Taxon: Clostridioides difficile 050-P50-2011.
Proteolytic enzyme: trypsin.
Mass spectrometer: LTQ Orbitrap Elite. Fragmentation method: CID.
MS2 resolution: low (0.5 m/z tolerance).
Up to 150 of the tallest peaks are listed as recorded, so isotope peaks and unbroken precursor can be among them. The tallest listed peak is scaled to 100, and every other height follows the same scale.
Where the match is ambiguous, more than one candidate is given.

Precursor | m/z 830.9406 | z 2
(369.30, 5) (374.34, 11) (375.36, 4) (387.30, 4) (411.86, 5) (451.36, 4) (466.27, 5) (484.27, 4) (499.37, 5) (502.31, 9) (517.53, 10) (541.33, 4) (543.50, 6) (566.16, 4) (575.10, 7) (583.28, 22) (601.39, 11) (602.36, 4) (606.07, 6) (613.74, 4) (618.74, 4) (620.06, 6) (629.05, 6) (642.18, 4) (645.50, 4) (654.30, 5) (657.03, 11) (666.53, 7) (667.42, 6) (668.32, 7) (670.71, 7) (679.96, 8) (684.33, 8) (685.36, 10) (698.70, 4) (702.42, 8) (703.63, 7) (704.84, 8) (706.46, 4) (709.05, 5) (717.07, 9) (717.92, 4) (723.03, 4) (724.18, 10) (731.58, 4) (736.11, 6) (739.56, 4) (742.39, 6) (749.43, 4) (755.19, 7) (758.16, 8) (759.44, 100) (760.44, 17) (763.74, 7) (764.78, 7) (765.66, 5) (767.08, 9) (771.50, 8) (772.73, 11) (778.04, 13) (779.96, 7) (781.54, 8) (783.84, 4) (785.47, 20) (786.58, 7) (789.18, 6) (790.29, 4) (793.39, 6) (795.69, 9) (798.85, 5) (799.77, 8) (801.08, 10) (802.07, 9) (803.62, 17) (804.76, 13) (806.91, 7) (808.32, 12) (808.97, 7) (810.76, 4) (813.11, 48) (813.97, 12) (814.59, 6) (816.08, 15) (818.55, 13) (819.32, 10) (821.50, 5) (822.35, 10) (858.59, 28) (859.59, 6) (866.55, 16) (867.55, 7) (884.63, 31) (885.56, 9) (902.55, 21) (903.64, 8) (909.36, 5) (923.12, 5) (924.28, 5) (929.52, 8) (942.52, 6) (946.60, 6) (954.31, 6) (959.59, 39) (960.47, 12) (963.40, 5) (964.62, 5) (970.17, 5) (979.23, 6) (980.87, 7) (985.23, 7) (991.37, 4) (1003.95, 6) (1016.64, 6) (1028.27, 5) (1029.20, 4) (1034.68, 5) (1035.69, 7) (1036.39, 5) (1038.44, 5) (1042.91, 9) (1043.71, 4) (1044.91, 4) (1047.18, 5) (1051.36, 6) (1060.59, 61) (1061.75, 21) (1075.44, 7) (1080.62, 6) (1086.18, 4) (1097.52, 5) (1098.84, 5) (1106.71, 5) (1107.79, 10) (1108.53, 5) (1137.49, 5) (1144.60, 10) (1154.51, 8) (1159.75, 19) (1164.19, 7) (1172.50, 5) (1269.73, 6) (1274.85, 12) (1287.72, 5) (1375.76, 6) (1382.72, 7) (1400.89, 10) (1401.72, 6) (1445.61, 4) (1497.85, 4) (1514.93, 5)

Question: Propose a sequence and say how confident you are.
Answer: ATLTDVTTVNQE[Methyl]INK - good

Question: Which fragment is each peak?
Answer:
mz,ion
369.30,b4-H2O
374.34,y3
375.36,y3 13C
387.30,b4
484.27,b5-H2O
499.37,y4-H2O
502.31,b5
517.53,y4
601.39,b6
602.36,b6 13C
645.50,y5
702.42,b7
759.44,y6
760.44,y6 13C
785.47,b8-H2O
786.58,b8-H2O 13C
795.69,y14^2+
803.62,b8
822.35,prec-H2O^2+
858.59,y7
859.59,y7 13C
884.63,b9-H2O
885.56,b9-H2O 13C
902.55,b9
903.64,b9 13C
959.59,y8
960.47,y8 13C
1016.64,b10
1060.59,y9
1061.75,y9 13C
1144.60,b11
1159.75,y10
1269.73,b12-H2O
1274.85,y11
1287.72,b12
1375.76,y12
1400.89,b13
1401.72,b13 13C
1497.85,b14-NH3
1514.93,b14